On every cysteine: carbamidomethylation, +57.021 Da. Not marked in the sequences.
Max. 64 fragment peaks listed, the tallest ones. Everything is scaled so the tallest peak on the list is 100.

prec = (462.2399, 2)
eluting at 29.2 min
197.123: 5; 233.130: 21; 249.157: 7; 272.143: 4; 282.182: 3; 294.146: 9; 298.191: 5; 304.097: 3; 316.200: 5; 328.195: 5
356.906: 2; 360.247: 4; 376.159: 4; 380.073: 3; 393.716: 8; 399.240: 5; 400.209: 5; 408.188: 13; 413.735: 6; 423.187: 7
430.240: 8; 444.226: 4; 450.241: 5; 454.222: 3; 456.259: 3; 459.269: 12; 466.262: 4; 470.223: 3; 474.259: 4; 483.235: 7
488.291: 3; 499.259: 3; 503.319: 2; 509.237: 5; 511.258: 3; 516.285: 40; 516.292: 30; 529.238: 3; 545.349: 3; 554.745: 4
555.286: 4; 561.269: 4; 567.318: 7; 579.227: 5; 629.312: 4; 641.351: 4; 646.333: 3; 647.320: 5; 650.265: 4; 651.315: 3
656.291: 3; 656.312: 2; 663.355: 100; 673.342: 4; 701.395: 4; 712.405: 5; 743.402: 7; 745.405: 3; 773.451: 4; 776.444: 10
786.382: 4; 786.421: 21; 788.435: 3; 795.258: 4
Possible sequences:
* M(ox)IFGNGLR (prob. 0.95)
Calculated mass: 922.4695 Da
Error: -4.6 ppm
Protein's organism: Caulobacter vibrioides
Neutral mass: 922.465 Da
Fragment annotation: 459.269: y4, 516.292: y5, 663.355: y6, 776.444: y7, 408.188: b3, 328.195: y3-NH3, 499.259: y5-NH3, 646.333: y6-NH3, 233.130: a2

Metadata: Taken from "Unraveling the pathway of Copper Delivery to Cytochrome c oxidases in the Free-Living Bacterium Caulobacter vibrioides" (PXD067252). Sample species: Caulobacter vibrioides NA1000. Sample details: strain: NA1000; material: whole cells. Protein cleavage by trypsin. Acquisition was done on timsTOF Pro.